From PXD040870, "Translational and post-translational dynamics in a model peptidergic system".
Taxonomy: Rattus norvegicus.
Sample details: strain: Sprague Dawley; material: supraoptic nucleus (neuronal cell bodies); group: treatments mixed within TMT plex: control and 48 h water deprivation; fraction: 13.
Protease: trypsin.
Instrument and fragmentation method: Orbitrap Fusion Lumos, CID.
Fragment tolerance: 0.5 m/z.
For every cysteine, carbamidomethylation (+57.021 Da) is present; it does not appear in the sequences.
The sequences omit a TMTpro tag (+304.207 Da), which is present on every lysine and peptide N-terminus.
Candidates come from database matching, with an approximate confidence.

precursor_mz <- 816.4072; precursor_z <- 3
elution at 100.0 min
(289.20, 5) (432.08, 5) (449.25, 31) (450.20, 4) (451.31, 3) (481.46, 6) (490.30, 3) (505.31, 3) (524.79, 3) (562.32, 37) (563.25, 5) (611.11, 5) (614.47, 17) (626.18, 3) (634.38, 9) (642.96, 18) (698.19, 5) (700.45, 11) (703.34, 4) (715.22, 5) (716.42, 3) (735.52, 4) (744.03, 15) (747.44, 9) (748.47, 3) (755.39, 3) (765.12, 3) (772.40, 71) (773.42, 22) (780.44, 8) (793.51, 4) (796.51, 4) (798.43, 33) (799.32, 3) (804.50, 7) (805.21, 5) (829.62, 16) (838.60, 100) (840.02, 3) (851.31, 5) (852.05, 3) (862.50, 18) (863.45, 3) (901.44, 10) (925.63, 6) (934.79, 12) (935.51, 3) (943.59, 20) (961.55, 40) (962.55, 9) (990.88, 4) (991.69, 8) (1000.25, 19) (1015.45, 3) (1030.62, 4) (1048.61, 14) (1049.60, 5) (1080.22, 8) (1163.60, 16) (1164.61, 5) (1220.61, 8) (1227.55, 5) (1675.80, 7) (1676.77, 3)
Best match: SIELDVSDGPDNEPILCNR
Match confidence: near certain
PTMs: only the fixed ones
Formula: C96[13C]7H168N26[15N]2O38S
Calculated monoisotopic mass: 2446.1971 Da
Bond coverage: 14 of 18
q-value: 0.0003
Species: Rattus norvegicus
Precursor neutral mass: 2446.200 Da
Stretches of unproven order: S1-I2, P10-D11, P14-I15, N18-R19
Ion assignments:
289.20: y2
449.25: y3
450.20: y3 isotope
505.31: b2
562.32: y4
563.25: y4 isotope
614.47: y10++
634.38: b3
642.96: y11++
700.45: y12++
744.03: y13++
747.44: b4
748.47: b4 isotope
755.39: y6-NH3
772.40: y6
773.42: y6 isotope
793.51: y14++
829.62: b13-H2O++
838.60: b13++
862.50: b5
863.45: b5 isotope
901.44: y7
943.59: b15++ or b6-H2O
961.55: b6
962.55: b6 isotope
1000.25: b16++
1015.45: y8
1030.62: b7-H2O
1048.61: b7
1049.60: b7 isotope
1080.22: b17++
1163.60: b8
1164.61: b8 isotope
1220.61: b9
1227.55: y10
1675.80: b13
1676.77: b13 isotope